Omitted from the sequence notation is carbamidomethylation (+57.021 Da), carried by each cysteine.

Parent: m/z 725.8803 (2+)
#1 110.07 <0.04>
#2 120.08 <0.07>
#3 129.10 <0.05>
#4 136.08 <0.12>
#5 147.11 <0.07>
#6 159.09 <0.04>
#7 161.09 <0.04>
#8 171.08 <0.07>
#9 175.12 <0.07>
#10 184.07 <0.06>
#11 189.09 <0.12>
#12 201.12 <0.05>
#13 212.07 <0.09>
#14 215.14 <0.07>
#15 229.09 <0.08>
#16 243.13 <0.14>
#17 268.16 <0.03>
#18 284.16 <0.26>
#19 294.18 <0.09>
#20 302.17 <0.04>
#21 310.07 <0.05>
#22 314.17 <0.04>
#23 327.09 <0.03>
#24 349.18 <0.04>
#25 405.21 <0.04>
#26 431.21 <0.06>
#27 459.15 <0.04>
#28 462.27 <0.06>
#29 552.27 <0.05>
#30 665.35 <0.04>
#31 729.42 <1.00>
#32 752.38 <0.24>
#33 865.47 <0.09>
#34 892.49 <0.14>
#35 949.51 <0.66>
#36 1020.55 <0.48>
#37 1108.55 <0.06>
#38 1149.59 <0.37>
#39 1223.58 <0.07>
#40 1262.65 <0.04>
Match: STIEAGYPGILSSR [99%]
Modified residues: none
Explained intensity: 74%
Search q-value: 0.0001
Neutral mass: 1449.746 Da
Assignments:
| m/z | ion |
|---|---|
| 136.08 | immonium Y |
| 161.09 | a2 |
| 171.08 | b2-H2O |
| 175.12 | y1 |
| 189.09 | b2 |
| 201.12 | int LS |
| 215.14 | int TI |
| 243.13 | int IE |
| 268.16 | int PGI |
| 284.16 | b3-H2O |
| 302.17 | b3 |
| 314.17 | int IEA |
| 349.18 | y3 |
| 431.21 | b4 |
| 462.27 | y4 |
| 729.42 | y7 |
| 892.49 | y8 |
| 949.51 | y9 |
| 1020.55 | y10 |
| 1149.59 | y11 |

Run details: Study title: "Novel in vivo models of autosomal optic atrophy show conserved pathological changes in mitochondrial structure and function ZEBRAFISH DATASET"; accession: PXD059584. The sample under study is from Danio rerio. The study tests how loss of Opa1, the gene behind autosomal optic atrophy, affects mitochondrial proteins in vivo, using zebrafish opa1 crispant larvae. Heads of opa1 crispant and buffer-injected control larvae at about 123 hours post fertilisation were compared by label-free proteomics. Recorded for this sample: material: larval heads. Enzyme: trypsin. The instrument was Q Exactive. Multiply charged fragments may be listed at their singly charged m/z, since the data were charge-deconvoluted.